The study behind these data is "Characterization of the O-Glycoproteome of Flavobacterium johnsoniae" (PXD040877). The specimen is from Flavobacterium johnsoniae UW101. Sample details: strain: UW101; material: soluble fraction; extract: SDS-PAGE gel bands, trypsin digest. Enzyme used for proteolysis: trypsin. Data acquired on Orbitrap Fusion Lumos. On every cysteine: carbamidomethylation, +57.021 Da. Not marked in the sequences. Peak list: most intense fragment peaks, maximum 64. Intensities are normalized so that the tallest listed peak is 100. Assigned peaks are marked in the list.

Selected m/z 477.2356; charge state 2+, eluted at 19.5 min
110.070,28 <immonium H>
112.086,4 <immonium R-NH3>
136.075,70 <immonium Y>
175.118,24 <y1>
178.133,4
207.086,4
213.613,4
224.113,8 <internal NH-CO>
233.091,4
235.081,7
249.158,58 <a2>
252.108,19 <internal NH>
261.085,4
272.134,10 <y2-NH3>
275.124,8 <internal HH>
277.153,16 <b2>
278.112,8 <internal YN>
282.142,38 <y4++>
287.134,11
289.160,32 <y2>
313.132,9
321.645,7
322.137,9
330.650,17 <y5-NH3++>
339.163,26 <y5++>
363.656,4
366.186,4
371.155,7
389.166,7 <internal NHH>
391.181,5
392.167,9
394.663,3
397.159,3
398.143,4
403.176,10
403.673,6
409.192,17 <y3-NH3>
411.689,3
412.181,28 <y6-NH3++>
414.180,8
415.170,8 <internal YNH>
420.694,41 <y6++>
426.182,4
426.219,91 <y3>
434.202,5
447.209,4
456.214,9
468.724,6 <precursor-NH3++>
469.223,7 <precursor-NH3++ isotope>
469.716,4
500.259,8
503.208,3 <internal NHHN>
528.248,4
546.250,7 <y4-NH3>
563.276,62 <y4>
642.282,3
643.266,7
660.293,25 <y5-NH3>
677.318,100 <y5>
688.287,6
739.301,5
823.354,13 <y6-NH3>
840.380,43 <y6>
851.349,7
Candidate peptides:
- IYNHHNR (confidence 99%)
Mods: none
Monoisotopic mass: 952.4627 Da
Intensity explained: 81%
Cleavages seen: 6 of 6
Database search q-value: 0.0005
Protein match: Glutamate--tRNA ligase (gltX, A5FL73)
Precursor neutral mass: 952.457 Da
Residues whose order the peaks leave open: none